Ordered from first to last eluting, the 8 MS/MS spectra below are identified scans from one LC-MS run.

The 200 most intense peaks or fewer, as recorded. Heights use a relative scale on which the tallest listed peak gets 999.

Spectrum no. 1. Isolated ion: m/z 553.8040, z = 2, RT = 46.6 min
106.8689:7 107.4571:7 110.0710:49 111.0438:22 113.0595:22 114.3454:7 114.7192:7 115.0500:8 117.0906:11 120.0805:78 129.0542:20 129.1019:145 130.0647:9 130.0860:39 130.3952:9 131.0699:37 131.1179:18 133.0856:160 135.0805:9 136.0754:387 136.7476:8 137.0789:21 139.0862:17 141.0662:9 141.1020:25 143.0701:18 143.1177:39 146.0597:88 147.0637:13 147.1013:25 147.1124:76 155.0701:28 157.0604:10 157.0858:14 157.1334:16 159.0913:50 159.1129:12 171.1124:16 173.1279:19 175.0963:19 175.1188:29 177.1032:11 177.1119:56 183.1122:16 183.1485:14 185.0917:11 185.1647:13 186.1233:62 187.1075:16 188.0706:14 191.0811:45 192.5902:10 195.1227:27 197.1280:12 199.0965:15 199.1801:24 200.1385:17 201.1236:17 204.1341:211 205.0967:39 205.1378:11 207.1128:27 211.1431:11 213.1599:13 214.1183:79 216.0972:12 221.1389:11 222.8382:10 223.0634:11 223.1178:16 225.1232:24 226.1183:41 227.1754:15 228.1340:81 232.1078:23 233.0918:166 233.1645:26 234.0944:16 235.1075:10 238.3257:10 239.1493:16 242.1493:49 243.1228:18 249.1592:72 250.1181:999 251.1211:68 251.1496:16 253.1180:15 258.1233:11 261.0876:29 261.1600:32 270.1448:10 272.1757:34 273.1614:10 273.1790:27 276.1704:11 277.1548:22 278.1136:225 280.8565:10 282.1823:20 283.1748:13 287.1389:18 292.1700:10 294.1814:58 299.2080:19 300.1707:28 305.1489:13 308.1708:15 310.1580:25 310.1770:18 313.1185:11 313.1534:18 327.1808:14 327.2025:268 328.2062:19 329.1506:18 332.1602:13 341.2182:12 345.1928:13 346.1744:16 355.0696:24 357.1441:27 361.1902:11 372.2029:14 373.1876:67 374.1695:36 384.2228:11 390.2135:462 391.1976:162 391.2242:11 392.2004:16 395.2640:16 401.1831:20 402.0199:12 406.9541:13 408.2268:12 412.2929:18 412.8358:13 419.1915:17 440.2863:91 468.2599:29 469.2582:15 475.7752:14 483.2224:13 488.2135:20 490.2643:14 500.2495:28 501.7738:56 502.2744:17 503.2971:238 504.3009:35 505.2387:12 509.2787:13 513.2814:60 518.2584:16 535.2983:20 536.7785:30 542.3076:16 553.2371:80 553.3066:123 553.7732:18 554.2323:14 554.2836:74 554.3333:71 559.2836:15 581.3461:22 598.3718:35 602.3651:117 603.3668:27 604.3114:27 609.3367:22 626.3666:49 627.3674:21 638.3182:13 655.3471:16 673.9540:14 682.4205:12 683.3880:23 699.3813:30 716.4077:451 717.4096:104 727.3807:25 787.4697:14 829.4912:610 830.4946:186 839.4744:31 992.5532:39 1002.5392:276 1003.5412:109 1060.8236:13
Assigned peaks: 129.1019 (y1-H2O), 130.0860 (y1-NH3), 136.0754 (immonium Y), 137.0789 (immonium Y isotope), 147.1124 (y1), 159.0913 (immonium W), 185.1647 (internal-VL-CO), 186.1233 (y2-H2O), 187.1075 (y2-NH3), 200.1385 (internal-LN-CO), 204.1341 (y2), 205.1378 (y2 isotope), 213.1599 (internal-VL), 214.1183 (internal-NV), 228.1340 (internal-LN), 249.1592 (internal-YL-CO), 250.1181 (a2), 251.1211 (a2 isotope), 261.0876 (b2-NH3), 272.1757 (internal-LW-CO), 277.1548 (internal-YL), 278.1136 (b2), 300.1707 (internal-LW), 327.2025 (internal-LNV), 328.2062 (internal-LNV isotope), 372.2029 (y3-H2O), 373.1876 (b3-H2O), 374.1695 (b3-NH3), 390.2135 (y3), 391.1976 (b3), 392.2004 (b3 isotope), 440.2863 (internal-LNVL), 488.2135 (b4-NH3), 490.2643 (internal-YLNV), 503.2971 (y4), 504.3009 (y4 isotope), 505.2387 (b4), 513.2814 (internal-NVLW), 602.3651 (y5), 603.3668 (y5 isotope), 604.3114 (b5), 699.3813 (b6-H2O), 716.4077 (y6), 717.4096 (y6 isotope), 829.4912 (y7), 830.4946 (y7 isotope), 992.5532 (y8)
Match: NYLNVLWGK
Probability correct: 99%
Modified residues: none
Formula: C53H79N13O13
Monoisotopic mass: 1105.5920 Da
Matched intensity: 61%
From protein: Eukaryotic translation initiation factor 3 subunit E (eIF3e, O77410)
Measured neutral mass: 1105.593 Da
Order taken from the database: none

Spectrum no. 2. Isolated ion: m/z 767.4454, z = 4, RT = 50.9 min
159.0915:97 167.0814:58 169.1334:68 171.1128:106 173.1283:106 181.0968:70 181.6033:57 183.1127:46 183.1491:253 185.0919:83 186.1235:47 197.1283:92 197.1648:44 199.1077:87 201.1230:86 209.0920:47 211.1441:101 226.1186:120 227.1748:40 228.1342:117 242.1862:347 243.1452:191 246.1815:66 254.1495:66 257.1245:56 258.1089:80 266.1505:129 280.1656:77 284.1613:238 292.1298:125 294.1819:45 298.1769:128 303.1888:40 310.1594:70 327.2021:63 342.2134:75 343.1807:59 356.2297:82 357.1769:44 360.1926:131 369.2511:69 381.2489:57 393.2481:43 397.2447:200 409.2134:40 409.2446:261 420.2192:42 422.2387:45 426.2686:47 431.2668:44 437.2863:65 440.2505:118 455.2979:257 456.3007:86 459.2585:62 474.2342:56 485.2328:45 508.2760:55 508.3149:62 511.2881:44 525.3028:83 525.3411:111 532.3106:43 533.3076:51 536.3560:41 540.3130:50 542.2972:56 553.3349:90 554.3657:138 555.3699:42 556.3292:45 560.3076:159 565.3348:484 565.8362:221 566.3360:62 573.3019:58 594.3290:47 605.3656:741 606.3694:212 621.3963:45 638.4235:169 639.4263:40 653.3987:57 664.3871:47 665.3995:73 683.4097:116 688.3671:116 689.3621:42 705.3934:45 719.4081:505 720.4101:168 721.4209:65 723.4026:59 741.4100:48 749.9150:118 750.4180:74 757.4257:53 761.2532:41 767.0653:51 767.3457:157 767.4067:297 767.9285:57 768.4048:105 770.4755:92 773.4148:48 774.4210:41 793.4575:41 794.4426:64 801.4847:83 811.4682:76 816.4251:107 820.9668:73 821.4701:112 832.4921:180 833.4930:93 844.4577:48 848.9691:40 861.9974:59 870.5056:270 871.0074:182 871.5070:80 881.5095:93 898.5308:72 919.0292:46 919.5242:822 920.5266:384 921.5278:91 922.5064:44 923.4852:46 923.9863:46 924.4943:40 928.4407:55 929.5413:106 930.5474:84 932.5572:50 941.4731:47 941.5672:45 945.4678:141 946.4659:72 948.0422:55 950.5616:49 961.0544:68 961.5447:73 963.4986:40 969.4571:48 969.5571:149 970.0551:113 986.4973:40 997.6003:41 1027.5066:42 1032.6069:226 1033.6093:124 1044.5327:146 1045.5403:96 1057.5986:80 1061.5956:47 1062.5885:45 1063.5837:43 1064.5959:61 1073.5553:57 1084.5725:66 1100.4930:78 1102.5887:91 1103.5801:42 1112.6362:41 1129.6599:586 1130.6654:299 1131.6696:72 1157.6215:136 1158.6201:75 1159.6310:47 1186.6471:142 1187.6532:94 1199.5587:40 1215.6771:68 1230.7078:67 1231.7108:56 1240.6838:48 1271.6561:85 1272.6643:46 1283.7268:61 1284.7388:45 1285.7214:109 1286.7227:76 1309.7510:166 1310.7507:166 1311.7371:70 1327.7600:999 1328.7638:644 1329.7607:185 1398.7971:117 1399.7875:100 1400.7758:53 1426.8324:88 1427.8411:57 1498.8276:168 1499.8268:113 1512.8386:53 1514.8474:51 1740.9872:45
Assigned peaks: 167.0814 (internal-PS-H2O), 169.1334 (internal-VP-CO), 171.1128 (internal-PT-CO), 173.1283 (internal-LS-CO), 181.0968 (internal-PT-H2O), 183.1127 (internal-LS-H2O), 183.1491 (internal-PL-CO), 185.0919 (internal-PS), 197.1283 (internal-VP), 199.1077 (internal-PT), 201.1230 (internal-LS), 211.1441 (internal-PL), 228.1342 (internal-IN), 242.1862 (b2), 243.1452 (internal-NK), 246.1815 (y2), 257.1245 (internal-QQ), 258.1089 (internal-QE), 266.1505 (internal-PSV-H2O), 280.1656 (internal-VPT-H2O), 284.1613 (internal-PSV), 292.1298 (internal-YQ), 298.1769 (internal-VPT), 303.1888 (y5++), 327.2021 (internal-VIN), 342.2134 (internal-NKV), 356.2297 (internal-INK), 357.1769 (internal-QEV), 360.1926 (internal-PVY), 397.2447 (internal-PSVI), 409.2446 (y3), 426.2686 (b4), 455.2979 (internal-VINK), 456.3007 (internal-VINK isotope), 459.2585 (internal-PVYV), 474.2342 (internal-NPVY), 485.2328 (internal-QQEV), 508.3149 (y4), 525.3028 (internal-PLSLN), 525.3411 (b5), 556.3292 (y10-H2O++), 560.3076 (internal-PSVIY), 565.3348 (y10++), 565.8362 (y10++ isotope), 566.3360 (y10++ 2nd isotope), 605.3656 (y5), 606.3694 (y5 isotope), 621.3963 (b6-NH3), 638.4235 (b6), 639.4263 (b6 isotope), 664.3871 (y12++), 688.3671 (internal-PSVIYQ), 719.4081 (y6), 720.4101 (y6 isotope), 801.4847 (b7), 820.9668 (b14++), 821.4701 (b22+++), 832.4921 (y7), 833.4930 (y7 isotope), 861.9974 (b15-NH3++), 870.5056 (b15++), 871.0074 (b15++ isotope), 871.5070 (b15++ 2nd isotope), 919.0292 (b16++), 919.5242 (y8), 920.5266 (y8 isotope), 921.5278 (y8 2nd isotope), 929.5413 (b8), 930.5474 (b8 isotope), 932.5572 (y17-NH3++), 969.5571 (b17++), 970.0551 (b17++ isotope), 1032.6069 (y9), 1033.6093 (y9 isotope), 1057.5986 (b9), 1112.6362 (y10-NH3), 1129.6599 (y10), 1130.6654 (y10 isotope), 1131.6696 (y10 2nd isotope), 1186.6471 (b10), 1187.6532 (b10 isotope), 1230.7078 (y11), 1231.7108 (y11 isotope), 1285.7214 (b11), 1286.7227 (b11 isotope), 1309.7510 (y12-H2O), 1310.7507 (y12-H2O isotope), 1327.7600 (y12), 1328.7638 (y12 isotope), 1329.7607 (y12 2nd isotope), 1398.7971 (b12), 1426.8324 (y13), 1427.8411 (y13 isotope), 1512.8386 (b13)
Match: IKPSVIYQQEVINKVPTPLSLNPVYVK
Probability correct: 99%
Modified residues: none
Formula: C144H236N34O39
Monoisotopic mass: 3065.7529 Da
Matched intensity: 68%
From protein: Chorion protein S36 (Cp36, P07182)
Measured neutral mass: 3065.752 Da
Order taken from the database: I1-K2, P3-S4, V26-K27

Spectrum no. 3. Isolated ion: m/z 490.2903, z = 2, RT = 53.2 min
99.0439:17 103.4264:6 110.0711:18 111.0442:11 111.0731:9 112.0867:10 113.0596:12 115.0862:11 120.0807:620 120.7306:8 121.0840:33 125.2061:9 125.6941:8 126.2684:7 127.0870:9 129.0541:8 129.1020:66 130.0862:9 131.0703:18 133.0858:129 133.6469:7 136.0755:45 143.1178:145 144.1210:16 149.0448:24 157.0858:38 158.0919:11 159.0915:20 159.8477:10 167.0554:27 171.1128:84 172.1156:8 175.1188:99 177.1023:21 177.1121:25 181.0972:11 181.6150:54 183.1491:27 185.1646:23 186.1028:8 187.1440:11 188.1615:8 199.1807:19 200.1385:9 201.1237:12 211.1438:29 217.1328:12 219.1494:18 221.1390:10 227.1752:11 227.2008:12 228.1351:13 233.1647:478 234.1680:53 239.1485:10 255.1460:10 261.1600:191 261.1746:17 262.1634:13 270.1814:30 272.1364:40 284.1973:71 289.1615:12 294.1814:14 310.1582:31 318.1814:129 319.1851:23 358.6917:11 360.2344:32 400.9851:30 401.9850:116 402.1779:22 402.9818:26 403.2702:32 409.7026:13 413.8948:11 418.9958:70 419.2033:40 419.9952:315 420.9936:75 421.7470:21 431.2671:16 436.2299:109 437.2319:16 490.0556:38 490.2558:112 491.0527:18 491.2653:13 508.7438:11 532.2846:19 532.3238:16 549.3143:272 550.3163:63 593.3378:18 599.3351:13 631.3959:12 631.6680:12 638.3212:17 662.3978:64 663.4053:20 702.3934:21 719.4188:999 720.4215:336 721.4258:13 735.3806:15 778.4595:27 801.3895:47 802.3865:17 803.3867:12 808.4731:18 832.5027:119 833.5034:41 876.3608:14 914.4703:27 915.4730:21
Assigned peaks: 112.0867 (immonium R-NH3), 120.0807 (immonium F), 121.0840 (immonium F isotope), 143.1178 (internal-LG-CO), 144.1210 (internal-LG-CO isotope), 158.0919 (y1-NH3), 171.1128 (internal-LG), 172.1156 (internal-LG isotope), 175.1188 (y1), 199.1807 (internal-II-CO), 227.1752 (internal-II), 233.1647 (a2), 234.1680 (a2 isotope), 261.1600 (b2), 262.1634 (b2 isotope), 272.1364 (y2-NH3), 284.1973 (internal-LGI), 289.1615 (y2), 318.1814 (b3), 319.1851 (b3 isotope), 403.2702 (a4), 419.2033 (y3-NH3), 431.2671 (b4), 436.2299 (y3), 437.2319 (y3 isotope), 532.2846 (y4-NH3), 549.3143 (y4), 550.3163 (y4 isotope), 662.3978 (y5), 663.4053 (y5 isotope), 702.3934 (y6-NH3), 719.4188 (y6), 720.4215 (y6 isotope), 721.4258 (y6 2nd isotope), 832.5027 (y7), 833.5034 (y7 isotope)
Match: FLGIIFNR
Probability correct: 99%
Modified residues: none
Formula: C48H74N12O10
Monoisotopic mass: 978.5651 Da
Matched intensity: 66%
Measured neutral mass: 978.566 Da
Order taken from the database: none

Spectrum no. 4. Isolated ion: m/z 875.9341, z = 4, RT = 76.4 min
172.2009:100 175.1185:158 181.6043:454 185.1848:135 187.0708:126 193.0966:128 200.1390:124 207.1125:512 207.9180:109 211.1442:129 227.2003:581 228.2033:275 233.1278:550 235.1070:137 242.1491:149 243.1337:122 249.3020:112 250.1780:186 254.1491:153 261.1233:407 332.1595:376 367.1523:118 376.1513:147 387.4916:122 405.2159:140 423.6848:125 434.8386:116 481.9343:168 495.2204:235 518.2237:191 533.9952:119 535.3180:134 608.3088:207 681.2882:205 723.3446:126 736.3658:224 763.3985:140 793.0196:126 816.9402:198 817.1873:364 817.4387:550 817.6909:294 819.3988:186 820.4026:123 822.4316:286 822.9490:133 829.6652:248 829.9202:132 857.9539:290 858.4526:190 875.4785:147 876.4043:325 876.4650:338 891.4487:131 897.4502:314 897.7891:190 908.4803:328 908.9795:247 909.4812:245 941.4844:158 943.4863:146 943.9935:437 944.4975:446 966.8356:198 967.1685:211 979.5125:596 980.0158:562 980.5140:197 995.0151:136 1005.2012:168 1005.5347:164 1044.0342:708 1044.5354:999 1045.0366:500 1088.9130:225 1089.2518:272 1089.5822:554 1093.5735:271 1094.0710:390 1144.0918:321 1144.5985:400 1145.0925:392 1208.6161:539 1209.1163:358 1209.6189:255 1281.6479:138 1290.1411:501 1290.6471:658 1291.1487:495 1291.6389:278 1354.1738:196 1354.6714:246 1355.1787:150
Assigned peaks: 175.1185 (y1), 187.0708 (b2), 242.1491 (internal-AAV), 332.1595 (internal-PYA), 495.2204 (internal-PYAY), 518.2237 (b5), 608.3088 (internal-PYAYI), 681.2882 (b6), 736.3658 (internal-PYAYIQ), 822.4316 (y15++), 857.9539 (y16++), 858.4526 (y16++ isotope), 908.4803 (y17++), 908.9795 (y17++ isotope), 909.4812 (y17++ 2nd isotope), 943.9935 (y18++), 944.4975 (y18++ isotope), 979.5125 (y19++), 980.0158 (y19++ isotope), 980.5140 (y19++ 2nd isotope), 1044.0342 (y20++), 1044.5354 (y20++ isotope), 1045.0366 (y20++ 2nd isotope), 1093.5735 (y21++), 1094.0710 (y21++ isotope), 1144.0918 (y22++), 1144.5985 (y22++ isotope), 1145.0925 (y22++ 2nd isotope), 1208.6161 (y23++), 1209.1163 (y23++ isotope), 1209.6189 (y23++ 2nd isotope), 1290.1411 (y24++), 1290.6471 (y24++ isotope), 1291.1487 (y24++ 2nd isotope), 1354.1738 (y25++), 1354.6714 (y25++ isotope), 1355.1787 (y25++ 2nd isotope)
Match: GEPYAYIQYETVEAATAAVKEMRGFPLGGPER
Probability correct: 90%
Modified residues: none
Formula: C157H238N40O49S
Monoisotopic mass: 3499.7082 Da
Matched intensity: 52%
From protein: RNA-binding protein spenito (nito, Q7KMJ6)
Measured neutral mass: 3499.707 Da
Order taken from the database: G1-E2, P3-A5, A18-E31

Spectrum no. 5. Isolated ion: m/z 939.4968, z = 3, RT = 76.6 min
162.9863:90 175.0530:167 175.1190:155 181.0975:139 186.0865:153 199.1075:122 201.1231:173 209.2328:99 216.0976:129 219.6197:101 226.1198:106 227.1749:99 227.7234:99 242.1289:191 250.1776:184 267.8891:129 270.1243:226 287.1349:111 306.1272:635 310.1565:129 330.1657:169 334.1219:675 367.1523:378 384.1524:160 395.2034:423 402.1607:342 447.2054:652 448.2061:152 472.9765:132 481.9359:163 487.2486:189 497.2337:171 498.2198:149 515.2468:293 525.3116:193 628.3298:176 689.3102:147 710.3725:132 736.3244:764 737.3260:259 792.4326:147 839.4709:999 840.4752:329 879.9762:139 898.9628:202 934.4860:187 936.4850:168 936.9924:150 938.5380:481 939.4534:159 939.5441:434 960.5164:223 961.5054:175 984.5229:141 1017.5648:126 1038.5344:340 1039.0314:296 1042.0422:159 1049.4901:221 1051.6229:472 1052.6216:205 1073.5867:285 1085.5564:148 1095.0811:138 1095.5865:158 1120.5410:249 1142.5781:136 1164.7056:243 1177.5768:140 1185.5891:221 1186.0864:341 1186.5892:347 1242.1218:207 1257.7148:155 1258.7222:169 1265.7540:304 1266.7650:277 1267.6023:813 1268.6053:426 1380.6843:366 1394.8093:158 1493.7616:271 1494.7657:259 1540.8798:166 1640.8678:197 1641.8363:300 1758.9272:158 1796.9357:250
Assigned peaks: 186.0865 (b2), 287.1349 (b3), 330.1657 (internal-TDI), 384.1524 (b4-H2O), 402.1607 (b4), 487.2486 (a5), 497.2337 (b5-H2O), 498.2198 (b5-NH3), 515.2468 (b5), 525.3116 (y4), 628.3298 (b6), 839.4709 (y8), 840.4752 (y8 isotope), 936.4850 (y17++), 936.9924 (y17++ isotope), 1038.5344 (y19++), 1039.0314 (y19++ isotope), 1051.6229 (y10), 1052.6216 (y10 isotope), 1095.0811 (y20++), 1095.5865 (y20++ isotope), 1164.7056 (y11), 1265.7540 (y12), 1266.7650 (y12 isotope), 1540.8798 (y14)
Match: ANTDILLGFNC(cam)GFQTLLVGSGIHQLK
Probability correct: 99%
Modified residues: carbamidomethylation on C11
Formula: C126H202N34O37S
Monoisotopic mass: 2815.4691 Da
Matched intensity: 29%
From protein: FI11325p (Dmel\CG5567, Q9VVL5)
Measured neutral mass: 2815.469 Da
Order taken from the database: A1-N2, G8-F9, N10-G12, F13-Q14, L17-V18, G19-I22, H23-K26
Looks chimeric with: M(ox)WISNSDVAGVFLIFANAKPEDGYR [z=3] - 175.1190 (y1), 334.1219 (b2), 395.2034 (y3), 447.2054 (b3), 736.3244 (y6), 1120.5410 (y10), 1267.6023 (y11), 1380.6843 (y12), 1493.7616 (y13), 1796.9357 (y16)

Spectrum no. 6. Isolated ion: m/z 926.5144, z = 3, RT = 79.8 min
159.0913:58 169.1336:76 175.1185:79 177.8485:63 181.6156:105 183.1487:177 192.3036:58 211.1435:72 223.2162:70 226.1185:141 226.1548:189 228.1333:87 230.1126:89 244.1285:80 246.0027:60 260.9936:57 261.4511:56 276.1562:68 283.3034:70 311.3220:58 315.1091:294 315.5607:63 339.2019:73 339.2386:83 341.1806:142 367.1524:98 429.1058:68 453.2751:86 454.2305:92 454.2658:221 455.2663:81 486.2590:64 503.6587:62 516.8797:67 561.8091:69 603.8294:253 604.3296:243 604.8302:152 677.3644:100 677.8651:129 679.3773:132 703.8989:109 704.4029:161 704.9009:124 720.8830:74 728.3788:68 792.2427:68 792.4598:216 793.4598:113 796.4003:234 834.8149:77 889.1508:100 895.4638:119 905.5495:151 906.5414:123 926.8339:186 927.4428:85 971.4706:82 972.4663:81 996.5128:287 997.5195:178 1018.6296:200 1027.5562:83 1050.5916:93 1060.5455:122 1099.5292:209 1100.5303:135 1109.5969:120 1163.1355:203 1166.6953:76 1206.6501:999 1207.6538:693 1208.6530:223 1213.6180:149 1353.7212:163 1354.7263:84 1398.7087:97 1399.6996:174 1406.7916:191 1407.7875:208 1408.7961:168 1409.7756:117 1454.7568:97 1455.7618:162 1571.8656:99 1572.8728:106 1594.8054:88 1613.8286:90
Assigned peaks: 183.1487 (a2), 211.1435 (b2), 226.1185 (internal-PQ), 226.1548 (internal-PK), 244.1285 (internal-KD), 276.1562 (y2), 339.2019 (internal-PQI), 339.2386 (b3), 341.1806 (internal-PKD), 453.2751 (b8++), 454.2305 (internal-DPQI), 454.2658 (b4), 455.2663 (b4 isotope), 603.8294 (y10++), 604.3296 (y10++ isotope), 604.8302 (y10++ 2nd isotope), 677.3644 (y11++), 677.8651 (y11++ isotope), 679.3773 (b6), 703.8989 (b13-H2O++), 704.4029 (b13-NH3++), 704.9009 (b13-NH3++ isotope), 792.4598 (b7), 793.4598 (b7 isotope), 796.4003 (y6), 895.4638 (y7), 905.5495 (b8), 996.5128 (y8), 997.5195 (y8 isotope), 1018.6296 (b9), 1109.5969 (y9), 1206.6501 (y10), 1207.6538 (y10 isotope), 1208.6530 (y10 2nd isotope), 1353.7212 (y11), 1354.7263 (y11 isotope), 1406.7916 (b13-H2O), 1407.7875 (b13-NH3), 1408.7961 (b13-NH3 isotope), 1454.7568 (y12), 1455.7618 (y12 isotope), 1571.8656 (b14), 1572.8728 (b14 isotope)
Match: LPKDPQILLFSATFPLTVKNFMEK
Probability correct: 99%
Modified residues: none
Formula: C132H209N29O34S
Monoisotopic mass: 2776.5237 Da
Matched intensity: 64%
From protein: ATP-dependent RNA helicase me31b (me31B, P23128)
Measured neutral mass: 2776.521 Da
Order taken from the database: L1-P2, P5-Q6, F10-A12, K19-M22, E23-K24

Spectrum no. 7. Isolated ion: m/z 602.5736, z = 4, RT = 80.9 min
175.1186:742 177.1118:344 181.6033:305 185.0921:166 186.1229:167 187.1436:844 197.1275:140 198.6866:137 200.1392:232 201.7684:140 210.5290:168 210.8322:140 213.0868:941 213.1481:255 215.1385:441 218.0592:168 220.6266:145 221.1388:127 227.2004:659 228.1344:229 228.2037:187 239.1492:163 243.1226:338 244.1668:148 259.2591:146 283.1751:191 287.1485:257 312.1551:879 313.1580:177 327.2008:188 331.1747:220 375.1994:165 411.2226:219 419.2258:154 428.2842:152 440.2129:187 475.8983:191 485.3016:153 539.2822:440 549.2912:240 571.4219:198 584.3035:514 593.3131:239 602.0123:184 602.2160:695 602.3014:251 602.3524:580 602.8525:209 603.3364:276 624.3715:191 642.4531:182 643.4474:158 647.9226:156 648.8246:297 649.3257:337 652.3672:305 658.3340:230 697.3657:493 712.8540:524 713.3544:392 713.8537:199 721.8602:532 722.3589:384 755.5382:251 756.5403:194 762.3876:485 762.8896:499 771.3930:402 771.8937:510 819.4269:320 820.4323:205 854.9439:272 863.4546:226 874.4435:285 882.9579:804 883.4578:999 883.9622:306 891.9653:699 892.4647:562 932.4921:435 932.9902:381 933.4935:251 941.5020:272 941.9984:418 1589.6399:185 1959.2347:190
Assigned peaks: 175.1186 (y1), 185.0921 (internal-PD-CO), 187.1436 (a2), 197.1275 (b2-H2O), 200.1392 (internal-VQ-CO), 213.0868 (internal-PD), 215.1385 (b2), 228.1344 (internal-VQ), 312.1551 (internal-PDV), 313.1580 (internal-PDV isotope), 327.2008 (internal-VVGA), 411.2226 (internal-PDVV), 539.2822 (internal-PDVVGA), 584.3035 (y9-H2O++), 593.3131 (y9++), 648.8246 (y10-H2O++), 649.3257 (y10-H2O++ isotope), 712.8540 (y11-H2O++), 713.3544 (y11-H2O++ isotope), 713.8537 (y11-H2O++ 2nd isotope), 721.8602 (y11++), 722.3589 (y11++ isotope), 762.3876 (y12-H2O++), 762.8896 (y12-H2O++ isotope), 771.3930 (y12++), 771.8937 (y12++ isotope), 819.4269 (y13-NH3++), 854.9439 (y14-NH3++), 863.4546 (y14++), 882.9579 (y15-H2O++), 883.4578 (y15-NH3++), 883.9622 (y15-NH3++ isotope), 891.9653 (y15++), 892.4647 (y15++ isotope), 932.4921 (y16-H2O++), 932.9902 (y16-H2O++ isotope), 933.4935 (y16-H2O++ 2nd isotope), 941.5020 (y16++), 941.9984 (y16++ isotope)
Match: ITPDVVGAIVQEATTYFRRDR
Probability correct: 90%
Modified residues: none
Formula: C106H171N31O33
Monoisotopic mass: 2406.2656 Da
Matched intensity: 60%
From protein: Leucine-rich PPR motif-containing protein, mitochondrial (bsf, Q9VJ86)
Measured neutral mass: 2406.265 Da
Order taken from the database: I1-T2, P3-V5, A8-I9, Q11-E12, A13-D20

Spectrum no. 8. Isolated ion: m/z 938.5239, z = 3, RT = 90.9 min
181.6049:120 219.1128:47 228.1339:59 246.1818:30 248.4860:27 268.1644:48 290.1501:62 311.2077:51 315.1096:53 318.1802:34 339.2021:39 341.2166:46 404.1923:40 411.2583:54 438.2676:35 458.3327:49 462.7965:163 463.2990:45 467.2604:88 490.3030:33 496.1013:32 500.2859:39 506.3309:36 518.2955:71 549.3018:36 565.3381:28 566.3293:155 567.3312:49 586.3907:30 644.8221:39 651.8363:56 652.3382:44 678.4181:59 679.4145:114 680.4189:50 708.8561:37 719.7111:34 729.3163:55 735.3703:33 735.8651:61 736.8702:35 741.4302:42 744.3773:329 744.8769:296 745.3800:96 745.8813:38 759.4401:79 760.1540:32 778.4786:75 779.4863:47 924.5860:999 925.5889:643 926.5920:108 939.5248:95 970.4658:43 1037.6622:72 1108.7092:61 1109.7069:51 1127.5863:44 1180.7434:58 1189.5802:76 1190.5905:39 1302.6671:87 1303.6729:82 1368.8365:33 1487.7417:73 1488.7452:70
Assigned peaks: 219.1128 (internal-AF), 228.1339 (internal-NI), 246.1818 (y2), 268.1644 (internal-IPG), 290.1501 (internal-AFA), 318.1802 (internal-LGF), 339.2021 (internal-AIPG), 341.2166 (internal-IQV), 404.1923 (internal-NAFA), 458.3327 (y4), 462.7965 (y9++), 463.2990 (y9++ isotope), 467.2604 (internal-PGAIQ), 490.3030 (a5), 500.2859 (b5-H2O), 518.2955 (b5), 566.3293 (internal-PGAIQV), 567.3312 (internal-PGAIQV isotope), 586.3907 (y5), 741.4302 (b7-H2O), 759.4401 (b7), 924.5860 (y9), 925.5889 (y9 isotope), 926.5920 (y9 2nd isotope), 1037.6622 (y10), 1108.7092 (y11), 1109.7069 (y11 isotope), 1189.5802 (b11), 1190.5905 (b11 isotope), 1302.6671 (b12), 1303.6729 (b12 isotope), 1487.7417 (b14), 1488.7452 (b14 isotope)
Match: LSLGFLQSNDNINAFAAIPGAIQVLVK
Probability correct: 90%
Modified residues: none
Formula: C129H209N33O37
Monoisotopic mass: 2812.5487 Da
Matched intensity: 61%
From protein: RH51096p (Dmel\CG15443, Q9VR04)
Measured neutral mass: 2812.550 Da
Order taken from the database: L1-F5, L6-Q7, S8-N11, N13-A14, F15-A16, P19-I22, V24-L25, V26-K27

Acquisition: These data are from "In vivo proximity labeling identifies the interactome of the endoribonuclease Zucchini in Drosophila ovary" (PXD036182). The sample material stems from Drosophila melanogaster. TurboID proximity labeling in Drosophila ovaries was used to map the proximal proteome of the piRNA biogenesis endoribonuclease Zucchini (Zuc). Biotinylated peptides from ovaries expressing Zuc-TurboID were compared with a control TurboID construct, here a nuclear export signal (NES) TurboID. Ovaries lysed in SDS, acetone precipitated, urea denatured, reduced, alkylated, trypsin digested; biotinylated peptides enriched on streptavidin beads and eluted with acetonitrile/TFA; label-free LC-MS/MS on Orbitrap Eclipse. The sample: material: ovary; extract: streptavidin-enriched biotinylated peptides. Proteins were subjected to digestion with trypsin. Tandem mass spectra were obtained on Orbitrap Eclipse by means of HCD fragmentation.